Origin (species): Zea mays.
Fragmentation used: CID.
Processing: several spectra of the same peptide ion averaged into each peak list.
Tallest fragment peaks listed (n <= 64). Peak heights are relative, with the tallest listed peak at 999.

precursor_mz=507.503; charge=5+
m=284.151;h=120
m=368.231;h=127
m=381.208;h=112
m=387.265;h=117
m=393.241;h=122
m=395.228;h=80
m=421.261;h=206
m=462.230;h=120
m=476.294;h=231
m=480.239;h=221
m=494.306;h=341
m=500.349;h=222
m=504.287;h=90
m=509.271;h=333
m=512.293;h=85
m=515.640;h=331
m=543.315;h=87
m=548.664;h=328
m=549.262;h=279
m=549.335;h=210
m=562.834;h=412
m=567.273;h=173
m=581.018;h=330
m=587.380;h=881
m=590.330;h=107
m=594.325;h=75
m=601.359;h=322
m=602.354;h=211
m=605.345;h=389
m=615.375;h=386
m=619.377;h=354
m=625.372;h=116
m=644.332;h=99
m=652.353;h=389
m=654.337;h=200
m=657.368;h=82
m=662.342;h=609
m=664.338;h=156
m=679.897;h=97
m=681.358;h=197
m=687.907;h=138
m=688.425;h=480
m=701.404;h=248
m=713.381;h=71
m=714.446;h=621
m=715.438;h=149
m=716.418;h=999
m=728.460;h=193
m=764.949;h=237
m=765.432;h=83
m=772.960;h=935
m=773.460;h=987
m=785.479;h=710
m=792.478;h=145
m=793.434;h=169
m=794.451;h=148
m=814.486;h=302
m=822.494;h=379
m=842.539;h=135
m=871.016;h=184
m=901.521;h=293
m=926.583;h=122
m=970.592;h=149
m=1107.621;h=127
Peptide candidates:
1) LPPSPTSLPVIGHLHLLRPPVHR: 0.90
PTMs: none
Chemical formula: C118H193N35O27
Share of listed intensity explained: 44%
Bond coverage: 10 of 22
Residues whose order the peaks leave open: L1-S4, P5-L8, L16-R18, P19-R23
Peak labels: {"716.418": "y12++", "773.460": "y13++ isotope", "772.960": "y13++", "662.342": "b7-H2O", "562.834": "y9++", "605.345": "y5", "822.494": "y14++", "619.377": "y10++", "494.306": "y8++", "515.640": "y13+++", "581.018": "y15+++", "548.664": "y14+++", "480.239": "internal PPSPT", "871.016": "y15++", "567.273": "internal PPSPTS", "793.434": "b8", "970.592": "y8-NH3", "687.907": "y11++", "504.287": "internal PVIGH", "765.432": "a8", "395.228": "b4"}